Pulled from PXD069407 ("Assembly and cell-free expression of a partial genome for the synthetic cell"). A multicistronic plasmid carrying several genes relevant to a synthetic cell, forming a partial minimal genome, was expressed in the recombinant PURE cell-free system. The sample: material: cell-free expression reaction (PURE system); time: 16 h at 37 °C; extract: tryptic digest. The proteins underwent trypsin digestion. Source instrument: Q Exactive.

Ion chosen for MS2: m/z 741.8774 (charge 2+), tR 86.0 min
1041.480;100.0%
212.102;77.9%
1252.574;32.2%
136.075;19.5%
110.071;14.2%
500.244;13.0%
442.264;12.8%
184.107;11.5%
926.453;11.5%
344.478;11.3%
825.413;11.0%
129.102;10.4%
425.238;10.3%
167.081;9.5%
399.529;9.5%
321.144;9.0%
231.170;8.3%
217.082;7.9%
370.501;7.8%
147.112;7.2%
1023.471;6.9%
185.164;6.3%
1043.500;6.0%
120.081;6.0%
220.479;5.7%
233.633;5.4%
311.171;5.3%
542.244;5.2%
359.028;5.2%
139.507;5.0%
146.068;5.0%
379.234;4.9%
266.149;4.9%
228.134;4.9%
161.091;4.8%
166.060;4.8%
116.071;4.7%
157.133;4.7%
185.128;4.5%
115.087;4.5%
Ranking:
#1 DEVRPIDTDPNVL, fairly high
PTMs: none | Formula: C63H103N17O24 | Calculated monoisotopic mass: 1481.7362 Da | Mass error: +2.7 ppm | Explained intensity: 63% | Cleavages seen: 5 of 12 | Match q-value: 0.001 | Protein: Phosphatidylserine decarboxylase proenzyme (psd, P0A8K3) | Protein positions: 73-85 | Measured neutral mass: 1481.740 Da | Peptide ends: one end was not made by the enzyme | Residues whose order the peaks leave open: D1-R4, P5-D7, P10-N11, V12-L13
Peak labels:
mz,ion
184.107,internal-PN-CO
212.102,internal-PN
217.082,a2+
231.170,y2+
311.171,internal-PNV
425.238,y4-NH3+
442.264,y4+
500.244,b4+
542.244,internal-PIDTD
825.413,b7+
926.453,b8+
1023.471,b9-H2O+
1041.480,b9+
1252.574,b11+